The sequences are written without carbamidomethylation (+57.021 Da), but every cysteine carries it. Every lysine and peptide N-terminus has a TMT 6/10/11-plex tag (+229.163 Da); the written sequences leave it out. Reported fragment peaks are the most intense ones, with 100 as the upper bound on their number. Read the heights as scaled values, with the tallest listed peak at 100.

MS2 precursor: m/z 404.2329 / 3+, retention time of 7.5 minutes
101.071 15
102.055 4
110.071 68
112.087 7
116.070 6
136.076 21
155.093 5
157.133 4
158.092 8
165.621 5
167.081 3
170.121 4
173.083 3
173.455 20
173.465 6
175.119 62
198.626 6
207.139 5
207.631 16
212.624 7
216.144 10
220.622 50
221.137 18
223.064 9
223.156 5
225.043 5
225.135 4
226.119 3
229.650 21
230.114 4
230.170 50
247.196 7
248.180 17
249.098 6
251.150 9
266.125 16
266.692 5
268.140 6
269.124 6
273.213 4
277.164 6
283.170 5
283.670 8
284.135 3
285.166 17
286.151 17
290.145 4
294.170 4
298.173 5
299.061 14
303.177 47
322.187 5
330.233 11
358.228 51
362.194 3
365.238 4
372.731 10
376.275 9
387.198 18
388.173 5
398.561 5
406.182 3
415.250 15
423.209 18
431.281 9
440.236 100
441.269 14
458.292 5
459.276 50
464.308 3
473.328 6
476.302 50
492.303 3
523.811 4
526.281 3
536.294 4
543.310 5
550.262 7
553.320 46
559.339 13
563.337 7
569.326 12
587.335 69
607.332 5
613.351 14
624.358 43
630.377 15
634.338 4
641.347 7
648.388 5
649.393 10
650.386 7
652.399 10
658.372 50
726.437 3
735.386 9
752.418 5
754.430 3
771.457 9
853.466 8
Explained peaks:
immonium Q: 101.071
immonium H: 110.071
immonium R-NH3: 112.087
y1-NH3: 158.092
y1: 175.119
y3²⁺: 220.622
internal LH-CO: 223.156
internal TQ: 230.114
tag ion: 230.170
internal LH: 251.150
internal HQ: 266.125
y4²⁺: 277.164
y2-H2O: 285.166
y2-NH3: 286.151
y2: 303.177
internal ALH: 322.187
a1: 330.233
b1: 358.228
prec-NH3³⁺: 398.561
y3-NH3: 423.209
a2: 431.281
y3: 440.236
b2-H2O: 441.269
b2: 459.276
y4-NH3: 536.294
y4: 553.320
a3: 559.339
b3-H2O: 569.326
b3: 587.335
y5-NH3: 607.332
y5: 624.358
a4: 630.377
b4-NH3: 641.347
b4: 658.372
y6-NH3: 735.386
y6: 752.418
b5-NH3: 754.430
b5: 771.457
y7: 853.466
Putative peptide: QTQALHQR (confidence 99%)
Elemental formula: C48[13C]4H88N17[15N]O15
Intensity explained: 66%
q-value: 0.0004
Protein: Coiled-coil domain-containing protein 146 (CCDC146, Q8IYE0)
Position in protein: 380-387
Taxon: Homo sapiens
Precursor neutral mass: 1209.677 Da
Residues the ladder does not order: none

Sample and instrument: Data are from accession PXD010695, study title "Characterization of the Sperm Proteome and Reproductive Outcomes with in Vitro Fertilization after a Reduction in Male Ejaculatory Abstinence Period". The sample was sourced from Homo sapiens. Sample details: material: sperm from semen; clinical group: normal. The proteins were cleaved with trypsin. Fragmentation: HCD; instrument: Orbitrap Fusion.